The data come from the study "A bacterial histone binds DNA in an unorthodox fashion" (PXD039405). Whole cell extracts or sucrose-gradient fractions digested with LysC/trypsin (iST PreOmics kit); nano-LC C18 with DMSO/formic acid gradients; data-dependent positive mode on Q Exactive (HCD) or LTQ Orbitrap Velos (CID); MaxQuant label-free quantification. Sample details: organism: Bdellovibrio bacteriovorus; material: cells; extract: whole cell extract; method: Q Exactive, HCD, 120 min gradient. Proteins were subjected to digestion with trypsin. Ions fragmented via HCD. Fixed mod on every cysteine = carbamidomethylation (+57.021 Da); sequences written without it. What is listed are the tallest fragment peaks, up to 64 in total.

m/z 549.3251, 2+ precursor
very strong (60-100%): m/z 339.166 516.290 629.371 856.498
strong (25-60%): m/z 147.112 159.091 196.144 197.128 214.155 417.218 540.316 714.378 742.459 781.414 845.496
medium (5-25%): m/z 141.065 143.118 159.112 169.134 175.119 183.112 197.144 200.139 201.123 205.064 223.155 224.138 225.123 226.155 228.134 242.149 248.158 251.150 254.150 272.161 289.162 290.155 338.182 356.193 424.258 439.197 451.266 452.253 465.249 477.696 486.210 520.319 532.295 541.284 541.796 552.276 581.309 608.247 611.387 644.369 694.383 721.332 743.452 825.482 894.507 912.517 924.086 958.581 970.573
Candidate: QLNLLVQNR 0.99
Modified residues: none
Theoretical neutral mass: 1096.6353 Da
Explained intensity: 45%
Bonds covered: 7 of 8
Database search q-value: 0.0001
Protein: Phosphoenolpyruvate carboxylase (ppc, Q6MQ73)
Position in protein: 581-589
Observed mass: 1096.636 Da
Residues the ladder does not order: Q1-L2
Explained peaks: 175.119 [y1], 200.139 [internal-LN-CO], 214.155 [a2], 224.138 [b2-H2O], 225.123 [b2-NH3], 228.134 [internal-LN], 242.149 [b2], 289.162 [y2], 338.182 [b3-H2O], 339.166 [b3-NH3], 356.193 [b3], 417.218 [y3], 451.266 [b4-H2O], 452.253 [b4-NH3], 516.290 [y4], 540.316 [parent-H2O^2], 629.371 [y5], 742.459 [y6], 856.498 [y7]